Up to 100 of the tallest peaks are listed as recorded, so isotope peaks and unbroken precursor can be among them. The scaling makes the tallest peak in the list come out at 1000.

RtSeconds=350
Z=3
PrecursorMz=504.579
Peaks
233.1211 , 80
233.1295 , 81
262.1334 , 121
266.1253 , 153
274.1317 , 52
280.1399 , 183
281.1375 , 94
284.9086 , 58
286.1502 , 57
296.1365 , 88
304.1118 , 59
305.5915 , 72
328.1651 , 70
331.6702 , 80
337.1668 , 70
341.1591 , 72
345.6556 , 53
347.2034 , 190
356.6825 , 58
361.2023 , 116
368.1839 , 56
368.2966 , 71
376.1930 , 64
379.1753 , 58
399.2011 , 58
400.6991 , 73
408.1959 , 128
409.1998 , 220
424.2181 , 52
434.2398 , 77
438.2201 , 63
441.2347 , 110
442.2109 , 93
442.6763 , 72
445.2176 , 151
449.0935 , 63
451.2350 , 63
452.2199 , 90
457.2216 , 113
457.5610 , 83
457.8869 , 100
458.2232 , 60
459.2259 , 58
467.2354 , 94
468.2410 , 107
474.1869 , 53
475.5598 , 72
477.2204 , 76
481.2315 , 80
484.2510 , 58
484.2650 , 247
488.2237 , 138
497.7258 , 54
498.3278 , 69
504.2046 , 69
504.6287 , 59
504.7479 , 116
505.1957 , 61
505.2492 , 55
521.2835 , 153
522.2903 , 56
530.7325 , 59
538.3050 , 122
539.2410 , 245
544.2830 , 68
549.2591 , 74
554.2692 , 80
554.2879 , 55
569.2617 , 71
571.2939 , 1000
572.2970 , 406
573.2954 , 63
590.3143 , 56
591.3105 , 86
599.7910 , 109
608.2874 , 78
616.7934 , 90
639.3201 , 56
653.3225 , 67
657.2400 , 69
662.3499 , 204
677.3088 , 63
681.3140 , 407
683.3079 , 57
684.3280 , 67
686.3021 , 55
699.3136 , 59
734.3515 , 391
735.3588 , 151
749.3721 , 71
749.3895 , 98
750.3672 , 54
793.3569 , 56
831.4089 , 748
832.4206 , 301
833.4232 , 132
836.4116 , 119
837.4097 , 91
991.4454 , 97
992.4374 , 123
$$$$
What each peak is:
b3-18	262.1334
int(HQ)	266.1253
b3	280.1399
y5^2	286.1502
int(SHA)	296.1365
b6^2	341.1591
y3	347.2034
b4	408.1959
y11^3	457.2216
y4-17	467.2354
y4	484.2650
b5	521.2835
b5 13C	522.2903
int(HQIC[Carbamidomethyl])	539.2410
y5-17	554.2692
y5	571.2939
y5 13C	572.2970
y5 13C2	573.2954
y10-17^2	608.2874
y10^2	616.7934
b6	681.3140
y6	734.3515
y6 13C	735.3588
y7	831.4089
y8	991.4454
Candidate sequences: {"AAHQIC[Carbamidomethyl]PYSHATR": "99%"}
Calculated mass: 1510.7099 Da | Cleavages seen: 9 of 12 | Measured neutral mass: 1510.715 Da | Residues the ladder does not order: A11-R13

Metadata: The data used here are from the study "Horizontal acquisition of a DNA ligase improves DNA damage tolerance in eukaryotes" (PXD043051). Origin (species): Adineta vaga. Digestion protease: trypsin. Which instrument? timsTOF Pro.